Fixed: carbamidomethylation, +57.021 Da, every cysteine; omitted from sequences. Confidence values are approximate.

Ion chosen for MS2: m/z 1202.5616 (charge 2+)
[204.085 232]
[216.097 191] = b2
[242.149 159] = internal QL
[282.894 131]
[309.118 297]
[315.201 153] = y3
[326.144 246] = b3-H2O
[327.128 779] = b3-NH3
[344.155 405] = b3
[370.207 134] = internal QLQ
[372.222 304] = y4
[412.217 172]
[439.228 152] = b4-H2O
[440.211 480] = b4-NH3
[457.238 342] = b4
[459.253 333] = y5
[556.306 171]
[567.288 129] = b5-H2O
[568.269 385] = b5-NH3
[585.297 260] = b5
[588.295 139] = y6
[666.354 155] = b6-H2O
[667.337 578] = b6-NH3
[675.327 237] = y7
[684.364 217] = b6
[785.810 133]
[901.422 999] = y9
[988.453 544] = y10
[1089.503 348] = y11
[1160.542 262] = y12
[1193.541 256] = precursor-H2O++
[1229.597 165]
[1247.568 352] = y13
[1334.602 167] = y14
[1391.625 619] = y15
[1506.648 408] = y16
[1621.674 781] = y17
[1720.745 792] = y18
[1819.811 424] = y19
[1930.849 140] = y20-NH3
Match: QSQLQVVDDGSSATSPESESGPAK
Match probability: 99%
Other candidates: -
Mods: none
Molecular formula: C97H158N28O43
Theoretical neutral mass: 2403.1038 Da
Precursor error: +2.0 ppm
Explained intensity: 90%
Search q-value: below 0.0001
Protein: Dynactin subunit 1 (DCTN1, A0A671VPS1)
Species: Sparus aurata
Neutral mass: 2403.109 Da

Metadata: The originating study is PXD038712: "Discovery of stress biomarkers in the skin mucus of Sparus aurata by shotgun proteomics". Species sampled: Sparus aurata. The sample: material: skin mucus; treatment: hypoxia. Enzyme: trypsin. The experiment used Q Exactive as its mass spectrometer.